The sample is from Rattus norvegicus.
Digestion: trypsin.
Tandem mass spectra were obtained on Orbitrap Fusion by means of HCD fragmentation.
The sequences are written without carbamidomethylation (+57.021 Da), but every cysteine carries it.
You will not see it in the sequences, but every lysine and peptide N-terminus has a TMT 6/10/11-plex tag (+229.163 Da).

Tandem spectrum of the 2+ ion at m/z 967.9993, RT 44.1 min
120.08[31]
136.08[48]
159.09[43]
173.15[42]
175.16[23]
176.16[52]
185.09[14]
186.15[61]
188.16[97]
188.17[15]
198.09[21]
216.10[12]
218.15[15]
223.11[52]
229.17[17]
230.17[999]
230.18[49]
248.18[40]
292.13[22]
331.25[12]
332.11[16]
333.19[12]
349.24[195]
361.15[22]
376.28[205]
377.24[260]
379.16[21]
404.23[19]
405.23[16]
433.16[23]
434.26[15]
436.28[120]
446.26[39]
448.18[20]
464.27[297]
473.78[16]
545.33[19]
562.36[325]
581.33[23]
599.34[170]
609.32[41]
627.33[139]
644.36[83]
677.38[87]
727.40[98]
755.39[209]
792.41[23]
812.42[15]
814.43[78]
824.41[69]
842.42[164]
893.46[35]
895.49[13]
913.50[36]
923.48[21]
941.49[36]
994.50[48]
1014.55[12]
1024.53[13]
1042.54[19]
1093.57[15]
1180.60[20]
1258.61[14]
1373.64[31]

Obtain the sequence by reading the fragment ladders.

The precursor m/z of 967.9993 at charge 2+ translates to a neutral mass of 1933.984 Da.

y ladder (C-terminus first), start = water + proton (19.018):
y1 376.28: +357.26 = K(+229.16)
y2 562.36: +186.08 = W
y3 677.38: +115.02 = D
y4 792.41: +115.03 = D
y5 893.46: +101.05 = T
y6 994.50: +101.04 = T
y7 1093.57: +99.07 = V
y8 1180.60: +87.03 = S
Delta (MH+ - last y): 754.39 = an unresolved gap

b series (read from the N-terminus; start 1.007, a proton):
b1 377.24: +376.23 = F with the terminal +229.16
b2 464.27: +87.03 = S
b3 627.33: +163.06 = Y
b4 755.39: +128.06 = Q
b5 842.42: +87.03 = S
b6 941.49: +99.07 = V
b7 1042.54: +101.05 = T
b9 1258.61: +216.07 = possibly D + T, or E + S (order not shown)
b10 1373.64: +115.03 = D
Taking water and the last b ion from MH+ leaves 543.34 = possibly K(+229.16) + W (order not shown)

FSYQSVTTDDWK matches; calculated mass 1933.983 Da.

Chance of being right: 0.99
Fragment annotation:
- imm F, 120.08
- imm Y, 136.08
- imm W, 159.09
- internal QS-18, 198.09
- internal QS, 216.10
- intact tag, 230.17
- internal YQ, 292.13
- internal TDD, 332.11
- a1, 349.24
- internal SYQ-18, 361.15
- y1, 376.28
- b1, 377.24
- internal SYQ, 379.16
- internal TTDD, 433.16
- a2, 436.28
- b2-18, 446.26
- b2, 464.27
- y2-17, 545.33
- y2, 562.36
- a3, 599.34
- b3-18, 609.32
- b3, 627.33
- y3, 677.38
- a4, 727.40
- b4, 755.39
- y4, 792.41
- a5, 814.43
- b5-18, 824.41
- b5, 842.42
- y5, 893.46
- a6, 913.50
- b6-18, 923.48
- b6, 941.49
- y6, 994.50
- a7, 1014.55
- b7-18, 1024.53
- b7, 1042.54
- y7, 1093.57
- y8, 1180.60
- b9, 1258.61
- b10, 1373.64